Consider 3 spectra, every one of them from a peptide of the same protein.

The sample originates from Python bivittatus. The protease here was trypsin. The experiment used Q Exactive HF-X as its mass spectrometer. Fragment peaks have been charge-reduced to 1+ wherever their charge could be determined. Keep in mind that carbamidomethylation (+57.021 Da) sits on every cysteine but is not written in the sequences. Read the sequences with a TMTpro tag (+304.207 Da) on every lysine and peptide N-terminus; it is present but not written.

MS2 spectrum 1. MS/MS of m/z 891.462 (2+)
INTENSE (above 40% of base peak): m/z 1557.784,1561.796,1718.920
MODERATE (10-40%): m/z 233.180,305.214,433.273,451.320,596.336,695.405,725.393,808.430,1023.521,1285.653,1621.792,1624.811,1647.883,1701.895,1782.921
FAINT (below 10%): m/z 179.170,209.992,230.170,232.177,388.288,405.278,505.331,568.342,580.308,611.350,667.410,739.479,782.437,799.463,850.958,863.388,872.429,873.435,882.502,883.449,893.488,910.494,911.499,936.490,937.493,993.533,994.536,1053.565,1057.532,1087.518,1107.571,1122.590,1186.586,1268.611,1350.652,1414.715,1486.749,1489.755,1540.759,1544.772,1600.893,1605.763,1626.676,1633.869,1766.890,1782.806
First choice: QYVSQM[Oxidation]NCK (prob. 99%)
Fragment matches: 451.32 (y1), 611.35 (y2), 725.39 (y3), 872.43 (y4), 1087.52 (y6), 1186.59 (y7), 433.27 (b1), 596.34 (b2), 695.41 (b3), 782.44 (b4), 910.49 (b5), 1057.53 (b6), 808.43 (y4-CH4SO), 936.49 (y5-CH4SO), 1023.52 (y6-CH4SO), 1122.59 (y7-CH4SO), 1285.65 (y8-CH4SO), 993.53 (b6-CH4SO), 1107.57 (b7-CH4SO), 405.28 (a1), 568.34 (a2), 667.41 (a3), 882.50 (a5), 305.21 (whole tag), 937.49 (y5-CH4SO+i)

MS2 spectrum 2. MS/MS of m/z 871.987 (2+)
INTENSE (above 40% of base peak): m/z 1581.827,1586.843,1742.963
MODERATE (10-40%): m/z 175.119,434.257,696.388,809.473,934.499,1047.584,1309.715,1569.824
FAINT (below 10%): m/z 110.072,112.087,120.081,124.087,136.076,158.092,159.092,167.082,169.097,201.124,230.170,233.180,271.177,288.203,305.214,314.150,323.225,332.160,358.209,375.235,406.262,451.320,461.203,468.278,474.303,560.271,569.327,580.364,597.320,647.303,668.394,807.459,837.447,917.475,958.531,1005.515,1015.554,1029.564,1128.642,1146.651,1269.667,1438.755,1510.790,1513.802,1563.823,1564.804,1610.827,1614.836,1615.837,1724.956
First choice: EYVLPSFEVSLR (prob. 99%)
Fragment matches: 175.12 (y1), 288.20 (y2), 375.24 (y3), 474.30 (y4), 837.45 (y7), 934.50 (y8), 1047.58 (y9), 1146.65 (y10), 1309.72 (y11), 434.26 (b1), 597.32 (b2), 696.39 (b3), 809.47 (b4), 1269.67 (b8), 158.09 (y1-NH3), 271.18 (y2-NH3), 358.21 (y3-NH3), 917.48 (y8-NH3), 1029.56 (y9-H2O), 1128.64 (y10-H2O), 406.26 (a1), 569.33 (a2), 668.39 (a3), 1742.96 (precursor), 314.15 (internal PSF-H2O), 332.16 (internal PSF), 461.20 (internal PSFE), 560.27 (internal PSFEV), 647.30 (internal PSFEVS), 112.09 (R-NH3 immonium), 120.08 (F immonium), 136.08 (Y immonium), 305.21 (whole tag)

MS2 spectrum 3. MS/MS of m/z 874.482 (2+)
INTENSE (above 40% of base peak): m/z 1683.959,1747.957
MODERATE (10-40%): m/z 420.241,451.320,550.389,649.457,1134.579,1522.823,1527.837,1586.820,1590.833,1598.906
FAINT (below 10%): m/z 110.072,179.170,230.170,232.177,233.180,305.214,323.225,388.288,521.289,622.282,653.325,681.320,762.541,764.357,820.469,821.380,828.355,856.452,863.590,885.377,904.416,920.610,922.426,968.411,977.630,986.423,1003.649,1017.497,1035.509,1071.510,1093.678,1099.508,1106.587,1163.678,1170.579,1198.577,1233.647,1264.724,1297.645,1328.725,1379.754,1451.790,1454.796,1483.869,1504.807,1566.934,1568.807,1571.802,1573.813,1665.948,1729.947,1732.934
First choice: DTCM[Oxidation]GTLVVK (prob. 99%)
Fragment matches: 451.32 (y1), 550.39 (y2), 649.46 (y3), 762.54 (y4), 863.59 (y5), 920.61 (y6), 1328.73 (y9), 420.24 (b1), 521.29 (b2), 681.32 (b3), 828.36 (b4), 885.38 (b5), 986.42 (b6), 1099.51 (b7), 1198.58 (b8), 1297.65 (b9), 1003.65 (y7-CH4SO), 1163.68 (y8-CH4SO), 1264.72 (y9-CH4SO), 764.36 (b4-CH4SO), 821.38 (b5-CH4SO), 922.43 (b6-CH4SO), 968.41 (b6-H2O), 1035.51 (b7-CH4SO), 1134.58 (b8-CH4SO), 1233.65 (b9-CH4SO), 653.33 (a3), 1071.51 (a7), 1170.58 (a8), 1747.96 (precursor), 305.21 (whole tag)

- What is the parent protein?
  Complement C3 (C3, A0A9F2KVZ1).